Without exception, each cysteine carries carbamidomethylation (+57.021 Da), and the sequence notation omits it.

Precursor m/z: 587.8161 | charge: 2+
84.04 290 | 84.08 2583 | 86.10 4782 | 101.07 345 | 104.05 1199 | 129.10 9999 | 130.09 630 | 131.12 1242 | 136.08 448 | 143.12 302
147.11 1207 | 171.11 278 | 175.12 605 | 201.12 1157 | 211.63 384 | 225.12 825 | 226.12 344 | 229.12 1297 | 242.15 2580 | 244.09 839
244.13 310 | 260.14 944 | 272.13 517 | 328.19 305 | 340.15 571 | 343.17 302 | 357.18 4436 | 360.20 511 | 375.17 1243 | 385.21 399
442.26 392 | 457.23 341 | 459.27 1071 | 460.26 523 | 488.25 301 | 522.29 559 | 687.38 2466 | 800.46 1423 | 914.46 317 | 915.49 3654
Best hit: MKDIVEVAGGR, confident
PTMs: none
Elemental formula: C49H87N15O16S
Theoretical neutral mass: 1173.6176 Da
Precursor mass error: +0.0 ppm
Matched intensity: 53%
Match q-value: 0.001
Precursor neutral mass: 1173.618 Da
Assigned peaks: 175.12: y1; 360.20: y4; 459.27: y5; 687.38: y7; 800.46: y8; 915.49: y9; 522.29: y10++; 260.14: b2; 375.17: b3; 488.25: b4; 343.17: y4-NH3; 460.26: a4; 328.19: int(DIV); 357.18: int(EVAG); 457.23: int(DIVE); 84.04: Imm-E-H2O; 84.08: Imm-K-NH3; 86.10: Imm-L/I; 104.05: Imm-M

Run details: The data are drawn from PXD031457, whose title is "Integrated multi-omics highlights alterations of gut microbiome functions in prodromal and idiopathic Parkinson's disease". Sample details: organism: human gut metagenome; material: feces; clinical group: idiopathic REM sleep behaviour disorder. Protease for the digest: trypsin. The experiment used Q Exactive HF as its mass spectrometer.